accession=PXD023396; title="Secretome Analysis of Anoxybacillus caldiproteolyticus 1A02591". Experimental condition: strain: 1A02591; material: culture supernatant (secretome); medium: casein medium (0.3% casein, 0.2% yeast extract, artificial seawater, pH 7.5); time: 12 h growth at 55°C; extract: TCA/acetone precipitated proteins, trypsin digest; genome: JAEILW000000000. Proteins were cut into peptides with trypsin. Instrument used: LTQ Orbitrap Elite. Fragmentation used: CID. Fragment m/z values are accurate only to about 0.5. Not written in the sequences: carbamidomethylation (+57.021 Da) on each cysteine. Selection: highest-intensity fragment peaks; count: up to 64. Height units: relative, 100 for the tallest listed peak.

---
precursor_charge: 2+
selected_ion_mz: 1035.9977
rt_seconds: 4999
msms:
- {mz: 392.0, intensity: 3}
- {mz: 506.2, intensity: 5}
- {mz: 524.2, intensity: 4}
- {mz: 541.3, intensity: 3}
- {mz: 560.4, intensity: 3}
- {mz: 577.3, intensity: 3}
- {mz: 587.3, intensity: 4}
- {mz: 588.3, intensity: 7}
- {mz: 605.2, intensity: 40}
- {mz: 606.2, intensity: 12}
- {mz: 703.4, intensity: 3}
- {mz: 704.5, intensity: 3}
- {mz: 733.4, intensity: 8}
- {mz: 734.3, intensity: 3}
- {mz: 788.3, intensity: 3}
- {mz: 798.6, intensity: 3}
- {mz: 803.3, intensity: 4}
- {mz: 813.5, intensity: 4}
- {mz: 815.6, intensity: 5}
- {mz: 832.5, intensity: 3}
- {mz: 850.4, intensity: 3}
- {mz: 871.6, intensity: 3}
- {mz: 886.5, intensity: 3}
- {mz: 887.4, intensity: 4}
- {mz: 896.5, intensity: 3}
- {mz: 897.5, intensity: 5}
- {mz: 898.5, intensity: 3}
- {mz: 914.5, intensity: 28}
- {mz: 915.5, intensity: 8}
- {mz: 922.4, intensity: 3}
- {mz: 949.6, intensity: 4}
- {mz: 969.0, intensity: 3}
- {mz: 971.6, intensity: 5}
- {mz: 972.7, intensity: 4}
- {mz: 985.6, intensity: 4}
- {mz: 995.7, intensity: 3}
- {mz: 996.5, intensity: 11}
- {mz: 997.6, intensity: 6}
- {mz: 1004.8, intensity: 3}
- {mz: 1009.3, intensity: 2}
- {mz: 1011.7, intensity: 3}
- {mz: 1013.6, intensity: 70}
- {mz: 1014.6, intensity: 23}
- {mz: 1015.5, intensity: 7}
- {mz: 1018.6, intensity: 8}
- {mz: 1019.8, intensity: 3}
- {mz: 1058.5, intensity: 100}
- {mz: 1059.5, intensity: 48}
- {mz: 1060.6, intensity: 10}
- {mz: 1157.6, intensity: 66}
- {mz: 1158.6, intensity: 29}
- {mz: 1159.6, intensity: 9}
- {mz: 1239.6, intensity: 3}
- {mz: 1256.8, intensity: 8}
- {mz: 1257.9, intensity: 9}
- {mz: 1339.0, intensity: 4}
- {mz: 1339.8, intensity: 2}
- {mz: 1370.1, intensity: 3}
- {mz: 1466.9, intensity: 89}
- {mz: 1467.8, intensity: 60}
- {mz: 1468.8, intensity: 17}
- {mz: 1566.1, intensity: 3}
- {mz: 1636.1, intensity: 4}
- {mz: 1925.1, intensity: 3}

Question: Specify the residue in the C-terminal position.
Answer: K, lysine.

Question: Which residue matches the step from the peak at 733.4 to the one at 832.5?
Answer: Between the peaks lies a gap of 99.1, matching valine (V), for which the residue mass is 99.1.

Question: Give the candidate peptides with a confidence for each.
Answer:
1. M[Oxidation]DENVPLVVPEVNEEDVK	99%

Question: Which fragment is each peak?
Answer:
506.2	b4
577.3	a5
587.3	b5-H2O
588.3	b5-NH3
605.2	b5
606.2	b5 isotope
733.4	y6
734.3	y6 isotope
832.5	y7
886.5	a8
896.5	b8-H2O
897.5	b8-NH3
898.5	b8-NH3 isotope
914.5	b8
915.5	b8 isotope
985.6	a9
996.5	b9-NH3
997.6	b9-NH3 isotope
1013.6	b9
1014.6	b9 isotope
1058.5	y9
1059.5	y9 isotope
1157.6	y10
1158.6	y10 isotope
1256.8	y11
1466.9	y13
1467.8	y13 isotope
1925.1	b17